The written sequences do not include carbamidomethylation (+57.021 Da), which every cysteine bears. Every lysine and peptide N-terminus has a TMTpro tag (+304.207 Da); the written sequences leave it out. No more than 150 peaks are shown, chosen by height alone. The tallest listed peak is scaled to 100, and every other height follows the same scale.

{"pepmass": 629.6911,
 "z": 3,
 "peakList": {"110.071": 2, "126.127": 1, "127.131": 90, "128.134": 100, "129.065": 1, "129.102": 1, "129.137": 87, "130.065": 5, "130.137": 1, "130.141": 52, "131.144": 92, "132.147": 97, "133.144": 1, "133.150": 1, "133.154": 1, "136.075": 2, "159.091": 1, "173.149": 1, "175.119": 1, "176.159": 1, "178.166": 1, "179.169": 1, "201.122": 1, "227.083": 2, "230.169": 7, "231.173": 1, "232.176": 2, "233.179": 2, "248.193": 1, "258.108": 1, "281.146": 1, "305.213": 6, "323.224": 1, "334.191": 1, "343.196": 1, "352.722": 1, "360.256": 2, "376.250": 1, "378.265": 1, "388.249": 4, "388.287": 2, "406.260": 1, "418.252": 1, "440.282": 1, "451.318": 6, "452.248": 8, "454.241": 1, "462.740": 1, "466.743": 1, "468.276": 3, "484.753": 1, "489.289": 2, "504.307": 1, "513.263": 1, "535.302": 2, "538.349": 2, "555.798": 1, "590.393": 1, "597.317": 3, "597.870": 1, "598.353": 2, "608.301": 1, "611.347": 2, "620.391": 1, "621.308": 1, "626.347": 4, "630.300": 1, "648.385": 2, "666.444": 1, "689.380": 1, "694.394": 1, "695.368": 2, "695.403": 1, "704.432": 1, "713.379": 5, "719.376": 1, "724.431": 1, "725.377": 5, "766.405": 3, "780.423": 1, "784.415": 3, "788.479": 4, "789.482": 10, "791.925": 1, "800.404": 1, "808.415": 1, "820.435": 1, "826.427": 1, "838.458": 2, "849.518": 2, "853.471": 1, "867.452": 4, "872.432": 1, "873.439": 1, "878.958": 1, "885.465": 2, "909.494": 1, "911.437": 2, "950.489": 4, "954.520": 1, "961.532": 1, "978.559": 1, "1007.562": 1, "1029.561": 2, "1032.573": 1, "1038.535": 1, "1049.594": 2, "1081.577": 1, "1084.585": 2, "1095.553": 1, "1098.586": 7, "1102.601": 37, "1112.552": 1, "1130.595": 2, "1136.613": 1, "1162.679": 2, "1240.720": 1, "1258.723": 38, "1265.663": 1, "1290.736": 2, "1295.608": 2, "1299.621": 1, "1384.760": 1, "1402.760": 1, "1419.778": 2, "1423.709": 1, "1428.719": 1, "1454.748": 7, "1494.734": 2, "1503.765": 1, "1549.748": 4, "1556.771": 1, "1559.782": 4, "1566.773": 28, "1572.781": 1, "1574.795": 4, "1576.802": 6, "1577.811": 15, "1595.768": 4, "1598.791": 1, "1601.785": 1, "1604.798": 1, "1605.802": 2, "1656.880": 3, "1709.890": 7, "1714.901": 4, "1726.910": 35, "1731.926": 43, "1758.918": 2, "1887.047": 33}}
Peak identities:
128.13,tag reporter
132.15,tag reporter
131.14,tag reporter
127.13,tag reporter
129.14,tag reporter
130.14,tag reporter
1887.05,precursor
451.32,y1
305.21,whole tag
725.38,b3
468.28,b1
597.32,b2
1049.59,y6
849.52,y4
1290.74,y8
1419.78,y9
838.46,b4
136.08,immonium Y
1162.68,y7
1038.54,b6
909.49,b5
440.28,a1
978.56,y5
704.43,y3-NH3
126.13,tag reporter
133.15,tag reporter
590.39,y2-NH3
1032.57,y6-NH3
133.15,tag reporter
133.14,tag reporter
130.14,tag reporter
352.72,y3-NH3(2+)
961.53,y5-NH3
1402.76,y9-NH3
Best candidate: YEQLAEQNRK (highly likely, 90%)
PTMs: only the fixed ones; Mass error: +0.4 ppm; Cleavages seen: 7 of 9; Protein match: Keratin, type I cytoskeletal 10 (KRT10, P13645); Position in protein: 325-334; Precursor neutral mass: 1886.051 Da

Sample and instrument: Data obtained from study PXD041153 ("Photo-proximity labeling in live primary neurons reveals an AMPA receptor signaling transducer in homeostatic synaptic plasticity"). The sample was taken from Rattus norvegicus. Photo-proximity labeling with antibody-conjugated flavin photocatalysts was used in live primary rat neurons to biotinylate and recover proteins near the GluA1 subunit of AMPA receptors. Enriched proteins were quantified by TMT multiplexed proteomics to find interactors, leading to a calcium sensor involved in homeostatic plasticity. Experimental condition: material: primary neurons. The peptides result from digestion with trypsin. The spectra were recorded on Orbitrap Exploris 480. These are deconvoluted peaks, so an ion of higher charge, the precursor included, can appear at its 1+ m/z.